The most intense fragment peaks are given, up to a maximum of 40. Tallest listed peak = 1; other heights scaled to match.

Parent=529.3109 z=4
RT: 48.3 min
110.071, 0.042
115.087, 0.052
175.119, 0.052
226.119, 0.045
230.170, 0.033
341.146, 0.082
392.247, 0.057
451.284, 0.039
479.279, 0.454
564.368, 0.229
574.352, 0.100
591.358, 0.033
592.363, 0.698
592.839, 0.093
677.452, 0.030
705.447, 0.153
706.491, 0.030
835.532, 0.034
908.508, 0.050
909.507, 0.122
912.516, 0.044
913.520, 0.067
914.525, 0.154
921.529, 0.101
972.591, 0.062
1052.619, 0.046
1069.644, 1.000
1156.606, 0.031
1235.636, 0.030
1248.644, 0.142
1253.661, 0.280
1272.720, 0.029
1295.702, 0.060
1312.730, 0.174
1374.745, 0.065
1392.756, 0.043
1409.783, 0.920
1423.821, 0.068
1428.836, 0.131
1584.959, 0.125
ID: [+304.2071]-SSIIPQDPHEVK[+304.2071]R [99%]
Elemental formula: C81[13C]14H158N22[15N]4O27
Monoisotopic mass: 2113.2141 Da
Precursor error: +0.2 ppm
Backbone bonds with an ion: 11 of 12
Neutral mass: 2113.214 Da
Fragment annotation: {"y1": 175.119, "y3": 706.491, "y4": 835.532, "y5": 972.591, "y6": 1069.644, "y7^2": 592.839, "y8": 1312.730, "y9": 1409.783, "b1": 392.247, "b2": 479.279, "b3": 592.363, "b4": 705.447, "y6-NH3": 1052.619, "y8-NH3": 1295.702, "y9-NH3": 1392.756, "b3-H2O": 574.352, "a2": 451.284, "a3": 564.368, "a4": 677.452, "PQ internal": 226.119, "PQD internal": 341.146, "H immonium": 110.071}

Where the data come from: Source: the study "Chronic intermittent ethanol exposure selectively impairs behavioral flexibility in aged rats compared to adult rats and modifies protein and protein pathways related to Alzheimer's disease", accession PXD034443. Sample source (organism): Rattus norvegicus. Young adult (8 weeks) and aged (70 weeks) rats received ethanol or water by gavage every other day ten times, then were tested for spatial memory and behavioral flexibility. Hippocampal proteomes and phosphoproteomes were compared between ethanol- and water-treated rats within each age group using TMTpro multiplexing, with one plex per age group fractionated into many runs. Conditions of this sample: material: hippocampus; time: young adult (8 weeks old at start); tmt mix: ethanol gavage and water gavage rats; fraction: 5. Proteins were cut into peptides with trypsin. Instrument | Q Exactive HF.